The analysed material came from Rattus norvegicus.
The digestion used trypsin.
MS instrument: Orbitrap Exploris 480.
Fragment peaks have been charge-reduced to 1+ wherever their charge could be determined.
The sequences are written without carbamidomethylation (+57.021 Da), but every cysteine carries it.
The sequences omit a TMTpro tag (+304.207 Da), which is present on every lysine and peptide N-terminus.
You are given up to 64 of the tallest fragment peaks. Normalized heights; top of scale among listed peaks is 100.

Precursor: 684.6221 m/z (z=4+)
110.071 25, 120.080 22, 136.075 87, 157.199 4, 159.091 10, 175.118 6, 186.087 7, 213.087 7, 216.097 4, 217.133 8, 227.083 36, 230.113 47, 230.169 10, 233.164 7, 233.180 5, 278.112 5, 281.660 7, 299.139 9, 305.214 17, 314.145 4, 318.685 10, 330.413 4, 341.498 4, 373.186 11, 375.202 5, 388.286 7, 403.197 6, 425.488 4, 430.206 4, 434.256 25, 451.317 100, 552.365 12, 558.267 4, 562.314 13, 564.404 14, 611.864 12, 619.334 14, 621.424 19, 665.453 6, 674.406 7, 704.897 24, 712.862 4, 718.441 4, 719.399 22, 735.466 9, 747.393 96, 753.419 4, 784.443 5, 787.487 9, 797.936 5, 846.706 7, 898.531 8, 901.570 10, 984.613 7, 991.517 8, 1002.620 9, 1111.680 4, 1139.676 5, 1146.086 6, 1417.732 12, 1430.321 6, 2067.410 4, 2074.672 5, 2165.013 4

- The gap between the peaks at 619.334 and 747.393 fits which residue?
  A gap of 128.059 fits glutamine (Q), residue mass 128.059.

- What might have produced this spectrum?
  EQGQPFQGQLSGLYYNGLK
P(correct): 99%

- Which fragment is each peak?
  451.317 [y1]; 564.404 [y2]; 621.424 [y3]; 735.466 [y4]; 898.531 [y5]; 434.256 [b1]; 562.314 [b2]; 619.334 [b3]; 747.393 [b4]; 991.517 [b6]; 1417.732 [b10]; 718.441 [y4-NH3]; 719.399 [a4]; 186.087 [internal-QG]; 278.112 [internal-YN]; 314.145 [internal-QGQ]; 373.186 [internal-QPF]; 430.206 [internal-GQPF]; 558.267 [internal-PFQGQ]; 120.080 [imm F]; 136.075 [imm Y]; 305.214 [tag ion]

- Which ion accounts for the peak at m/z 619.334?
  For m/z 619.334, the assignment is b3: the first 3 residues (EQG), charge 1+.

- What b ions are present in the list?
  b1, b2, b3, b4, b6 and b10.

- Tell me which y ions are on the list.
  y1, y2, y3, y4 and y5.

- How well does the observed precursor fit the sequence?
  Computed m/z 684.6217, giving +0.6 ppm error.